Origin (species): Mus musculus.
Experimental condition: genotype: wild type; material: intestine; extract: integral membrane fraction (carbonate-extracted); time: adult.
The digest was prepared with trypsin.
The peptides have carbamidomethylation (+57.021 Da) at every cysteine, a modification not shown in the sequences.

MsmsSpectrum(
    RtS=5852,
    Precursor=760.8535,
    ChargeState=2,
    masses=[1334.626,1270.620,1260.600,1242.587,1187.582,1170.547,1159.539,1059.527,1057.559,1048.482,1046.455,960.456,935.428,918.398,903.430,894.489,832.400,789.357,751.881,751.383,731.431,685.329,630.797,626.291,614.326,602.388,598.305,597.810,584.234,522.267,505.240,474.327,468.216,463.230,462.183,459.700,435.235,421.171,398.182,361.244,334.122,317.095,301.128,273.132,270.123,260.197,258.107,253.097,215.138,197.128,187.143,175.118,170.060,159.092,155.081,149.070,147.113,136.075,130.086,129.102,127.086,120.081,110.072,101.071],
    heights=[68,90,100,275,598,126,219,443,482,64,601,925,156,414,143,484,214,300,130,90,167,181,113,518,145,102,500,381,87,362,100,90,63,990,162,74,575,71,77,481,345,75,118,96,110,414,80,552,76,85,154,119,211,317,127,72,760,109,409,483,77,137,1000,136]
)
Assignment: WM(ox)QVGAFYPYSR, 99%
Mods: oxidation on M2
Elemental formula: C72H97N17O18S
Calculated monoisotopic mass: 1519.6918 Da
Mass error: +0.4 ppm
Explained intensity: 28%
Backbone bonds with an ion: 9 of 11
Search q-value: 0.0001
Protein: Sucrase-isomaltase, intestinal (Sis, F8VQM5)
Position in protein: 1536-1547
Order not fixed by the main ion series: P9-S11
Fragment ions: {"imm Q": 101.071, "imm F": 120.081, "imm Y": 136.075, "imm W": 159.092, "y1+": 175.118, "b2-CH4SO+": 270.123, "b2+": 334.122, "b3-CH4SO+": 398.182, "b3+": 462.183, "y4-NH3+": 505.240, "y4+": 522.267, "y5+": 685.329, "y6+": 832.400, "y7+": 903.430, "y8+": 960.456, "y9+": 1059.527, "y10-NH3+": 1170.547, "y10+": 1187.582, "y11-CH4SO+": 1270.620, "y11+": 1334.626}